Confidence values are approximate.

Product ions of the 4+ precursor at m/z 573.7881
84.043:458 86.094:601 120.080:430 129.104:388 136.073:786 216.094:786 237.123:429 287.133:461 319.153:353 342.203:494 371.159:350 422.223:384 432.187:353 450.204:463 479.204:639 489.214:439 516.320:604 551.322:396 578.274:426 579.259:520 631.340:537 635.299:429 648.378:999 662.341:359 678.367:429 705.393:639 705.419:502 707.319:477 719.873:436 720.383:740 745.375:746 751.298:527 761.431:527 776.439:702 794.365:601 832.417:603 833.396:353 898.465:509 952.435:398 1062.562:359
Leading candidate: ETGFHLTTTNQGASAAGPGFSLK
Estimated confidence: 0.60
Alternative assignments: none close
Neutral mass: 2291.123 Da
Ion assignments:
84.043 458 ?
86.094 601 Imm-L/I
120.080 430 Imm-F
129.104 388 y_1-H2O+
136.073 786 ?
216.094 786 ?
237.123 429 ?
287.133 461 ?
319.153 353 ?
342.203 494 ?
371.159 350 ?
422.223 384 ?
432.187 353 ?
450.204 463 ?
479.204 639 ?
489.214 439 ?
516.320 604 ?
551.322 396 y_5+
578.274 426 ?
579.259 520 ?
631.340 537 y_6-NH3+
635.299 429 b_12-H2O++
648.378 999 y_6+
662.341 359 ?
678.367 429 ?
705.393 639 y_7+
705.419 502 ?
707.319 477 ?
719.873 436 ?
720.383 740 ?
745.375 746 y_16-NH3++
751.298 527 ?
761.431 527 ?
776.439 702 y_8+
794.365 601 b_16++
832.417 603 ?
833.396 353 ?
898.465 509 ?
952.435 398 ?
1062.562 359 y_12+

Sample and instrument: Species sampled: Homo sapiens. Tryptic peptides from 4 µg cell lysate, injected onto 2 m monolithic silica C18 capillary column (100 µm i.d.), 8 h gradient at 500 nL/min, TripleTOF 5600. Sample conditions: material: induced pluripotent stem cells; strain: 32R1-P32. The protein sample was treated with trypsin for digestion. Spectrometer: TripleTOF 5600.